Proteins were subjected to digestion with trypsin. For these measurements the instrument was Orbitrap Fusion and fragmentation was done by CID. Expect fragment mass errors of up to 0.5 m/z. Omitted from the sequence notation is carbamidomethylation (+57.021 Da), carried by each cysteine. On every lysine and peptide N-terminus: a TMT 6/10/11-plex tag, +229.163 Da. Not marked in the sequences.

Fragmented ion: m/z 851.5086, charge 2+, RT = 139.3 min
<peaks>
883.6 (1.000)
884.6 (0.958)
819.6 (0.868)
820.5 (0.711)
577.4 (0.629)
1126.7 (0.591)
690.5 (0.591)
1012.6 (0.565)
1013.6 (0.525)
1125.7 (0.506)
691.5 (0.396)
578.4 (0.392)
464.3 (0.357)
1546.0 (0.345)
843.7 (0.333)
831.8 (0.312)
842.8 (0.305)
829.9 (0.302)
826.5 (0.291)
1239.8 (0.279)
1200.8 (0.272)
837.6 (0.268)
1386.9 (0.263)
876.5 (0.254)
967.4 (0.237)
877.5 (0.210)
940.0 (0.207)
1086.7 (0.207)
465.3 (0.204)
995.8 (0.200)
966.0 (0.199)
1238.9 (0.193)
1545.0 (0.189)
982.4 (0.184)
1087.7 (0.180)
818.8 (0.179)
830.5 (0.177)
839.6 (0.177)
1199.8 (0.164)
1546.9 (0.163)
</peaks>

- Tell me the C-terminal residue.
  Arginine [R].

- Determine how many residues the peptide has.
  The peptide has 13 residues.

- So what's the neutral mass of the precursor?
  1701.003 Da. Working: subtract the proton mass 1.00728 from the m/z, then multiply by 2.

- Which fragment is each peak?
  y7 at 826.5, y8 at 883.6, y9 at 1012.6, y10 at 1125.7, y11 at 1238.9, b2 at 464.3, b3 at 577.4, b4 at 690.5, b5 at 819.6, b6 at 876.5, b8 at 1086.7, b9 at 1199.8, a11 at 1386.9, precursor-H2O(2+) at 842.8, b8 13C at 1087.7

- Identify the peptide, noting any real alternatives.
  1. SFLIEGPLINTIR [0.99]